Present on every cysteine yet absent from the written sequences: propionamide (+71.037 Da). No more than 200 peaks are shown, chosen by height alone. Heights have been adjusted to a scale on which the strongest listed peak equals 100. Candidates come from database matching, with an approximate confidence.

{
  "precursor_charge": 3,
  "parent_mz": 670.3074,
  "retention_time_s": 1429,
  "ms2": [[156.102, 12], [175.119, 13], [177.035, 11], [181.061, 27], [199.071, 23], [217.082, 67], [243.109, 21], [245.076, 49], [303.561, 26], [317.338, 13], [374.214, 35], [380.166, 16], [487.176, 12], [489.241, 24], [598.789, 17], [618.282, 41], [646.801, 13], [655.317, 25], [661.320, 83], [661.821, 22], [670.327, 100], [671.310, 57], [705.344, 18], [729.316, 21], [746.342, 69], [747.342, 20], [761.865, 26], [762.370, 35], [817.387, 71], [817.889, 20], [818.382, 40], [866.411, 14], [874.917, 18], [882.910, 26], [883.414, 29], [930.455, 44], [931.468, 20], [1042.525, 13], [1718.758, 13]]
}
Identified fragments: y1 = 175.119 | a2 = 217.082 | internal NQ = 243.109 | b2 = 245.076 | y3 = 374.214 | internal NHQ = 380.166 | b4 = 487.176 | y4 = 489.241 | y5 = 618.282 | y11-NH3^2 = 646.801 | y11^2 = 655.317 | y6-NH3 = 729.316 | y6 = 746.342 | y6+i = 747.342 | y13^2 = 761.865 | y13^2+i = 762.370 | y7 = 817.387 | y15^2 = 882.910 | y15^2+i = 883.414 | y8 = 930.455
Potential peptides:
* DENQNVNHQLAQEDAQR [confident]
Error: +0.5 ppm; Share of listed intensity explained: 55%; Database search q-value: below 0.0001; Protein: Annexin A7 (ANXA7, P20072); Residues: 307-323; Species: Bos taurus

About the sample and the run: The sample was obtained from Bos taurus. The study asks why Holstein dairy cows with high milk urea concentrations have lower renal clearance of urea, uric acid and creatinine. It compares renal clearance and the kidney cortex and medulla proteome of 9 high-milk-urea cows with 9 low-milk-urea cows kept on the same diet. Recorded for this sample: strain: German Holstein; material: kidney cortex and medulla; medium: total mixed ration, 15% crude protein. Digestion: trypsin. Recorded on Q Exactive HF.